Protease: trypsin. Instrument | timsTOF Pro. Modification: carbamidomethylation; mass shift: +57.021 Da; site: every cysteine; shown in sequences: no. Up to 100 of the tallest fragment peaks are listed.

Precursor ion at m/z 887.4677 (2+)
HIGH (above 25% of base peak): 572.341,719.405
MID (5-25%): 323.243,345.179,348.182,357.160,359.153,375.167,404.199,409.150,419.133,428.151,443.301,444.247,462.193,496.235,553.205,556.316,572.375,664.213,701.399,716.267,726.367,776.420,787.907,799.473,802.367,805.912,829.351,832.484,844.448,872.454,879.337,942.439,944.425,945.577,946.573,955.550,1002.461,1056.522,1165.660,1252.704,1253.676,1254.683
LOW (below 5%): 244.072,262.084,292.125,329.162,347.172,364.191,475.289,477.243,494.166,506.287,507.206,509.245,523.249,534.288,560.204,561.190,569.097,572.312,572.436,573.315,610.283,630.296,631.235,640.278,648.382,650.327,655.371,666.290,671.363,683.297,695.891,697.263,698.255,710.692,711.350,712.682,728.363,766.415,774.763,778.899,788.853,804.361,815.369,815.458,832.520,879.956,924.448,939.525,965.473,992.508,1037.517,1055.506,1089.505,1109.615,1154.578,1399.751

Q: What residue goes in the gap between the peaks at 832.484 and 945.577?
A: Delta = 113.093; match: leucine or isoleucine (L/I) (residue mass 113.084).

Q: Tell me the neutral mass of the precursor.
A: Taking the proton mass 1.00728 off the m/z and then multiplying by 2 gives 1772.921 Da.

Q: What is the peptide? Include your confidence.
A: INM(+15.99)FSGYLLFPINTK 0.99

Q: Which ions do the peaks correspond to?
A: 345.179: y3-NH3; 347.172: a3; 357.160: b3-H2O; 375.167: b3; 409.150: int NM(+15.99)F; 475.289: y4; 572.341: y5; 666.290: b6; 701.399: y6-H2O; 719.405: y6; 815.458: y7-NH3; 829.351: b7; 832.484: y7; 942.439: b8; 945.577: y8; 1037.517: b9-H2O; 1055.506: b9; 1165.660: y10; 1252.704: y11; 1399.751: y12

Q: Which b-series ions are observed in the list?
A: b3, b6, b7, b8 and b9.

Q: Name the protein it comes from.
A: Cerebellin-2-like (LOC115175087, A0A674AK44, Salmo trutta), residues 215 to 229.

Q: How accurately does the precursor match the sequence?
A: Calculated m/z 887.4658 implies an error of +2.1 ppm.

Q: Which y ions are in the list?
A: y4, y5, y6, y7, y8, y10, y11 and y12.